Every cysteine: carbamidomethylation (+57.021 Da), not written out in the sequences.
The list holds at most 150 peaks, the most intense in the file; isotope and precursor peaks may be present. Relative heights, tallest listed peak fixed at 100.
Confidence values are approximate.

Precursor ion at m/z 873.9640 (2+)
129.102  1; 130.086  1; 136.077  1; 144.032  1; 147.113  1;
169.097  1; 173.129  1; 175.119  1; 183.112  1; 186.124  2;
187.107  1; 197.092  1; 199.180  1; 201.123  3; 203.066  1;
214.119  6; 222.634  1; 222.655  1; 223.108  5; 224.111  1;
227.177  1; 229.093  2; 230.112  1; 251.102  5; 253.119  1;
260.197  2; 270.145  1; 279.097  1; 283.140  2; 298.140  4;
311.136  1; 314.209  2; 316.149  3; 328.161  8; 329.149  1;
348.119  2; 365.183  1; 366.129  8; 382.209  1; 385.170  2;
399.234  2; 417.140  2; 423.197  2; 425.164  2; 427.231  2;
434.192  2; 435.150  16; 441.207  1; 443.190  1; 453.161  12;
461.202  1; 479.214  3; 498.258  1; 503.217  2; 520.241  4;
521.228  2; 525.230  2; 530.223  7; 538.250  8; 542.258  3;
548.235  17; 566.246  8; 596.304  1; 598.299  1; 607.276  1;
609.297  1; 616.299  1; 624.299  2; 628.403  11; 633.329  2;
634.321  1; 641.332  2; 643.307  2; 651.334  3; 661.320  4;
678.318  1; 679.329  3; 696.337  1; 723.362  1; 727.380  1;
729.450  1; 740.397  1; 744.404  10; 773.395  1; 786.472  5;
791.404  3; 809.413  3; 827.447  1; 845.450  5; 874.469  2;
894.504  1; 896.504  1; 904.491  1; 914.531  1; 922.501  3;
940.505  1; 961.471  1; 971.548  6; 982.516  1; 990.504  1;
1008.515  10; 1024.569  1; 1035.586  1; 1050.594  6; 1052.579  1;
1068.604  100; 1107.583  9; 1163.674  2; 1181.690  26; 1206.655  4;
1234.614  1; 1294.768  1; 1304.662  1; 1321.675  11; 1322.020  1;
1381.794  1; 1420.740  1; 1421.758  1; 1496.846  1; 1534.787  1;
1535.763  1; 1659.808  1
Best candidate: SYDSILPGQGTPASILK (very strong)
Modifications: none
Elemental formula: C78H127N19O26
Precursor mass error: -3.7 ppm
Share of listed intensity explained: 65%
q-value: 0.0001
Fragment assignments:
129.102	y1-H2O
130.086	y1-NH3
136.077	Y immonium
147.113	y1
169.097	internal PA
173.129	internal SI-CO
183.112	internal SI-H2O
199.180	internal IL-CO
201.123	internal SI
203.066	internal DS
223.108	a2
224.111	a2 M+1
227.177	internal IL
251.102	b2
260.197	y2
270.145	internal TPA
279.097	internal YD
283.140	internal PGQ
298.140	internal DSI-H2O
314.209	internal SIL
316.149	internal DSI
348.119	b3-H2O
366.129	b3
425.164	a4
435.150	b4-H2O
441.207	internal PGQGT
453.161	b4
479.214	internal YDSI
538.250	a5
548.235	b5-H2O
566.246	b5
628.403	y6
651.334	a6
661.320	b6-H2O
679.329	b6
729.450	y7
786.472	y8
914.531	y9
961.471	b9
971.548	y10
1050.594	y11-H2O
1068.604	y11
1163.674	y12-H2O
1181.690	y12
1294.768	y13
1381.794	y14

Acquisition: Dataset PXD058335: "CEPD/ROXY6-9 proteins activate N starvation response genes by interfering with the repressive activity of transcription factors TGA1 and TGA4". The sample comes from Arabidopsis thaliana. Conditions of this sample: strain: Col-0; material: root; treatment: biotin 150 µM, 1 h; extract: streptavidin pull-down of biotinylated proteins. Peptides were generated by digestion with trypsin. MS used: Q Exactive HF. Note that fragments of known charge are reported as if singly charged.